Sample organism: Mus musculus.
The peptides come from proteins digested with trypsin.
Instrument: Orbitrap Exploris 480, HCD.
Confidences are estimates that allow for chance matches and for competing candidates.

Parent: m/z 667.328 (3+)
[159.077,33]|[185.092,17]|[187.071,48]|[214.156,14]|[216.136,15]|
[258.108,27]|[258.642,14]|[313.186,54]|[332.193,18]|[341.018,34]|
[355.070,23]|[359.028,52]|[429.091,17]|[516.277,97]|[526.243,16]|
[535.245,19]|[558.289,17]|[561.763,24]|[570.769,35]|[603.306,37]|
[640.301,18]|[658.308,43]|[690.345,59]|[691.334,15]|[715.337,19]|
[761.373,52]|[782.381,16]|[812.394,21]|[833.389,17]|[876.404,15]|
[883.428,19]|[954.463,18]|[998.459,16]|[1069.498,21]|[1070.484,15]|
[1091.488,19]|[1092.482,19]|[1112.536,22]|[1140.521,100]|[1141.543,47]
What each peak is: a2 (159.077) | int. SP (185.092) | b2 (187.071) | int. SK (216.136) | b3 (258.108) | y5^2 (258.642) | int. PSK (313.186) | y3 (332.193) | y5 (516.277) | b11-H2O^2 (526.243) | b11^2 (535.245) | b12-H2O^2 (561.763) | b12^2 (570.769) | y6 (603.306) | y7 (690.345) | b7 (715.337) | y8 (761.373) | b17-H2O^2 (782.381) | b8 (812.394) | b10 (998.459) | b11 (1069.498) | a12 (1112.536) | b12 (1140.521)
Candidate sequences:
1. GEATAERPGEAAVASSPSKAN	99%
Modifications: none | Molecular formula: C81H134N26O33 | Matched intensity: 66% | Bond coverage: 12 of 20 | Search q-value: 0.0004 | Source protein: Myristoylated alanine-rich C-kinase substrate (Marcks, P26645) | Order not fixed by the main ion series: G1-E2, T4-R7, G9-E10, P17-S18, K19-N21